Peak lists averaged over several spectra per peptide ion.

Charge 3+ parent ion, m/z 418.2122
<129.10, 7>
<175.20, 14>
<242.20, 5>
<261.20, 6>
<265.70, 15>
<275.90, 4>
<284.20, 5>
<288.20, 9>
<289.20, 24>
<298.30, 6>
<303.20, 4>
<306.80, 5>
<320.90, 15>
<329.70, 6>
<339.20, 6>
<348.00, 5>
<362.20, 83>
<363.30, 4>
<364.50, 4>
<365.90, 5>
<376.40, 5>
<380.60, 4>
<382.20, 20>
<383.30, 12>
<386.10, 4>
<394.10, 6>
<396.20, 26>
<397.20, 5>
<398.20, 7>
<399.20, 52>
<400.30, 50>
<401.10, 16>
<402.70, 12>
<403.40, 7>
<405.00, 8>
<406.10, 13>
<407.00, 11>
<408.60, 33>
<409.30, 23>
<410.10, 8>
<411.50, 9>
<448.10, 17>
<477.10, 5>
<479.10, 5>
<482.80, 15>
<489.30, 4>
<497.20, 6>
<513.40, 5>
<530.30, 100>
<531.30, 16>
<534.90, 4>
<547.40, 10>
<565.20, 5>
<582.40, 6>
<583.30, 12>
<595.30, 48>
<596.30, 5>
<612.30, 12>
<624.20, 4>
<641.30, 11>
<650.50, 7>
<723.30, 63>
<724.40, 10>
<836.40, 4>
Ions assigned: 175.20 y1, 265.70 y4++, 289.20 y2, 298.30 b4++, 329.70 y5++, 362.20 b5++, 399.20 y3-H2O, 403.40 y6++, 448.10 b3, 482.80 b7++, 530.30 y4, 531.30 y4 iso1, 595.30 b4, 596.30 b4 iso1, 641.30 y5-NH3, 723.30 b5, 724.40 b5 iso1, 836.40 b6
Rank 1: HYFFQLQNR
Certainty: very high, 99%
Runners-up: nothing close
PTMs: none
Elemental formula: C59H81N17O14
Monoisotopic mass: 1251.6149 Da
Matched intensity: 53%
Bond coverage: 6 of 8
Residues whose order the peaks leave open: H1-F3

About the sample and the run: Material from Schizosaccharomyces pombe was analysed. Fragmentation type: CID. Fragment m/z values are accurate only to about 0.5.